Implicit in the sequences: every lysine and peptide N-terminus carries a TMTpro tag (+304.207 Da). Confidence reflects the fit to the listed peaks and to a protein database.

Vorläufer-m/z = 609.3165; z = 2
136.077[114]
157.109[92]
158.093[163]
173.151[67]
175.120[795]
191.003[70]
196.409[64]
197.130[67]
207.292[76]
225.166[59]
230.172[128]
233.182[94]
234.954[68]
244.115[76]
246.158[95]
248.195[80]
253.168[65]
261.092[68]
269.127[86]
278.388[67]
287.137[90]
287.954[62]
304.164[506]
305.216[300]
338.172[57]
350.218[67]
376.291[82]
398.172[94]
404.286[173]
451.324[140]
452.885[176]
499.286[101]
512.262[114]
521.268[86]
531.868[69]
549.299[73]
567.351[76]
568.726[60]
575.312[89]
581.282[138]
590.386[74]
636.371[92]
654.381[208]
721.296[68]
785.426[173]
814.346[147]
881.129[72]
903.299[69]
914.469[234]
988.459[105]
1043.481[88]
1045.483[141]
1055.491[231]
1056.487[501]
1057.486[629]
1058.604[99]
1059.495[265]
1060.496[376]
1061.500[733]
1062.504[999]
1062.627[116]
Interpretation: VYSMEER [99%]
Modified residues: only the fixed ones
Chemical formula: C46[13C]7H85N11[15N]2O17S
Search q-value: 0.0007
From protein: Mitofusin-1 (Mfn1, Q811U4)
Location: 367-373
Species: Mus musculus
Precursor neutral mass: 1216.618 Da
Explained peaks: {"175.120": "y1", "304.164": "y2", "814.346": "y6", "404.286": "b1", "567.351": "b2", "654.381": "b3", "785.426": "b4", "914.469": "b5", "157.109": "y1-H2O", "158.093": "y1-NH3", "287.137": "y2-NH3", "636.371": "b3-H2O", "376.291": "a1", "136.077": "immonium Y", "305.216": "whole tag"}

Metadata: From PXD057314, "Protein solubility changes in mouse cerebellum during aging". The sample material stems from Mus musculus. The proteins were cleaved with trypsin. The peptide ions were fragmented by HCD; the mass spectrometer was Orbitrap Exploris 480.